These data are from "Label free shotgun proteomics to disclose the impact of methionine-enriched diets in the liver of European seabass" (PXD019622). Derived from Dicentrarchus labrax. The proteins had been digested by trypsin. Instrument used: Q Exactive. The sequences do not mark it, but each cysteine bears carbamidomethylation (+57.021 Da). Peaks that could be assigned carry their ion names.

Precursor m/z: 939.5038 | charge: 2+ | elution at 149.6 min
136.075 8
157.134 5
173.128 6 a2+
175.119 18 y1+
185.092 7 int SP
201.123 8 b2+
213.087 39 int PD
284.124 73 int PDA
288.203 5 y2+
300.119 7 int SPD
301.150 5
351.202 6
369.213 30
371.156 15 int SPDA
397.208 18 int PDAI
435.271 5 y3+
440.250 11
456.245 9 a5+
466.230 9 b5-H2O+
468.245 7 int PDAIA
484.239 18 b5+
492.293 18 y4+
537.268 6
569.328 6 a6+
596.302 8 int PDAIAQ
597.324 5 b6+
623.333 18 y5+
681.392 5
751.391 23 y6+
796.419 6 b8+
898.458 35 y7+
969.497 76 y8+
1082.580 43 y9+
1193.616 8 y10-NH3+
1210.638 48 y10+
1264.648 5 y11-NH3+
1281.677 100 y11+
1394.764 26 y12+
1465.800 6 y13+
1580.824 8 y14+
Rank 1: LSPDAIAQLAFQMGFLR
Confidence: 0.99
Molecular formula: C86H136N22O23S | Calculated monoisotopic mass: 1876.9869 Da | Precursor mass error: +3.3 ppm | Organism: Dicentrarchus labrax | Order not fixed by the main ion series: L1-S2